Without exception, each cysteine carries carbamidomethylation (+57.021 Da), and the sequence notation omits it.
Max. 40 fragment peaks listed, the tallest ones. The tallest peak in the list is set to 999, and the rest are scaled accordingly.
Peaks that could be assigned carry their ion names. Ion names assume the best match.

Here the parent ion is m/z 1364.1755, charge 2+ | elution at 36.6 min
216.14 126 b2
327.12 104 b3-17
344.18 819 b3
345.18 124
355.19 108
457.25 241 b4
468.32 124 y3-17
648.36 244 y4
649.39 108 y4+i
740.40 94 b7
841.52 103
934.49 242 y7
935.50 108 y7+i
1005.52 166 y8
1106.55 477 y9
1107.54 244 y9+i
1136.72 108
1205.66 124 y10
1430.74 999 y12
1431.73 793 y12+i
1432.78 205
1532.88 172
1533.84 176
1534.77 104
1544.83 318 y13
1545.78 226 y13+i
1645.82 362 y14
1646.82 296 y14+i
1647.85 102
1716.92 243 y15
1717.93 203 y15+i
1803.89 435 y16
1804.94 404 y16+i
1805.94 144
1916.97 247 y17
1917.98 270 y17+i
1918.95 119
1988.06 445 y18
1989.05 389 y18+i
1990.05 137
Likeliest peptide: TNQIPSVALSATNPQVTAGNDYYFR, probability 99%
PTMs: none
Calculated mass: 2726.3300 Da
Intensity explained: 85%
Precursor neutral mass: 2726.336 Da

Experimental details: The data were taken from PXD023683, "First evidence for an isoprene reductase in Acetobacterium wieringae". Sample conditions: organism: enrichment culture (Acetobacterium wieringae and Comamonas sp.); material: cells; medium: H2/bicarbonate minimal medium; treatment: isoprene; time: 10 days. Digestion of the proteins employed trypsin. Note that the data were acquired on Orbitrap Fusion Lumos with HCD fragmentation. Fragment tolerance: 0.5 m/z.